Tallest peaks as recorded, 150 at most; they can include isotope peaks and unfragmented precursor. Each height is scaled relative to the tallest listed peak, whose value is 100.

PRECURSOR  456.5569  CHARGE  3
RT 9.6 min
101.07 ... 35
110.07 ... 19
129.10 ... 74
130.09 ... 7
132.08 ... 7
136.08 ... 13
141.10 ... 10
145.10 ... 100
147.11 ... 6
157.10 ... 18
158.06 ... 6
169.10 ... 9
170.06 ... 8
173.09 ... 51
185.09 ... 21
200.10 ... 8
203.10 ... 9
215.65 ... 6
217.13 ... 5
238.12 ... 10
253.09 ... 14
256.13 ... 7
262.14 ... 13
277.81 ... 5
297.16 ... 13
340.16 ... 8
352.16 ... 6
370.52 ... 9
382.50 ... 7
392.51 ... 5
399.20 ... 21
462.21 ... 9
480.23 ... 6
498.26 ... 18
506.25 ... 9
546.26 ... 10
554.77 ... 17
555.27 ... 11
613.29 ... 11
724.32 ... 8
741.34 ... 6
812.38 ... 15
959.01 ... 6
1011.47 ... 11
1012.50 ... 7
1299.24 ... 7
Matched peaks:
y1	147.11
y2	262.14
y3	399.20
y3^2	200.10
y4	498.26
y5	613.29
y7	812.38
y9	1011.47
y9^2	506.25
y10^2	554.77
b2	173.09
y1-H2O	129.10
y1-NH3	130.09
y6-NH3	724.32
y8-NH3^2	462.21
y10-NH3^2	546.26
a2	145.10
int. PA-CO	141.10
int. SP-CO	157.10
int. PA	169.10
int. SP	185.09
int. ASP-H2O	238.12
int. HD	253.09
int. ASP	256.13
int. PAQ	297.16
Imm-Q	101.07
Imm-H	110.07
y10^2+i	555.27
Candidates:
1) TASPAQAQDVHDK (prob. 99%)
PTMs: none
Molecular formula: C56H90N18O22
Bond coverage: 9 of 12
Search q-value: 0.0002
Precursor neutral mass: 1366.649 Da
Order not fixed by the main ion series: T1-A2, A5-Q6, A7-Q8

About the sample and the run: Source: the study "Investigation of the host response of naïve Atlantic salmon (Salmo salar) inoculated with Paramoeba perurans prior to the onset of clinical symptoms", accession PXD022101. Organism(s): Salmo salar. Proteins were digested with trypsin. Instrument: Q Exactive; fragmentation: HCD.